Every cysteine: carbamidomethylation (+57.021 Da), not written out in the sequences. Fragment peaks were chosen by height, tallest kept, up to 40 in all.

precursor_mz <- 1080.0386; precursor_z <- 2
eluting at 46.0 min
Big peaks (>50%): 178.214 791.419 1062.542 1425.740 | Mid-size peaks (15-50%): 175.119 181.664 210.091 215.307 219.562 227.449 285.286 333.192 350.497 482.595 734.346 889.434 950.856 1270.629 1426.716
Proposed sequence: AVYEDRPPGSVVPTSAAEASR, 90%
Modifications: none; Calculated monoisotopic mass: 2158.0655 Da; Mass error: -1.3 ppm; Bonds covered: 5 of 20; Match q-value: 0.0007; From protein: WD repeat-containing protein 13 (WDR13, Q9H1Z4); Location: 126-146; Neutral mass: 2158.063 Da; Stretches of unproven order: A1-D5, P7-V12, P13-E18, A19-S20
Identified fragments: 175.12 -> y1 | 333.19 -> y3 | 889.43 -> y9 | 1425.74 -> y15 | 791.42 -> y16^2 | 734.35 -> b6 | 1270.63 -> b12

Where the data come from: The biological material was derived from Homo sapiens. Sample conditions: material: retinal pigment epithelium, organelle-enriched fraction; clinical group: no AMD (Minnesota Grading System stage 1). Cleavage enzyme: trypsin. Acquisition instrument: Orbitrap Fusion Lumos.